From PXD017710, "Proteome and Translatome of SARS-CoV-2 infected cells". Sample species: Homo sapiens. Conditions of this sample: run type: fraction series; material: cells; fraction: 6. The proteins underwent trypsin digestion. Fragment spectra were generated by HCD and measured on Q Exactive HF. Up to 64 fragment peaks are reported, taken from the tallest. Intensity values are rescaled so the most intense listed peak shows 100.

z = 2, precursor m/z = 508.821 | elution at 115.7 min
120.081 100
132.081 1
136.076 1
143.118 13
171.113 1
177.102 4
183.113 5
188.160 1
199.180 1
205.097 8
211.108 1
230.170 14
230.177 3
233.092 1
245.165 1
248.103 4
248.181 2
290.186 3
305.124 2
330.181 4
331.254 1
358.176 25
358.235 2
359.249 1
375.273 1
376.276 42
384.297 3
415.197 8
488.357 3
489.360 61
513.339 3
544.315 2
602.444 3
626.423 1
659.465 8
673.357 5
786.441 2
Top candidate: [Acetyl]-PAFLGLK[TMT6plex] (uncertain, 55%); else [Acetyl]-PAFGLLK[TMT6plex] (outside chance, 35%)
Observed mass: 1015.627 Da
Peaks accounted for (best match): 120.081 = immonium F, 143.118 = LG-CO internal, 171.113 = LG internal, 183.113 = a2, 211.108 = b2, 230.170 = tag ion, 330.181 = a3, 358.176 = b3, 359.249 = y1-NH3, 376.276 = y1, 489.360 = y2, 659.465 = y4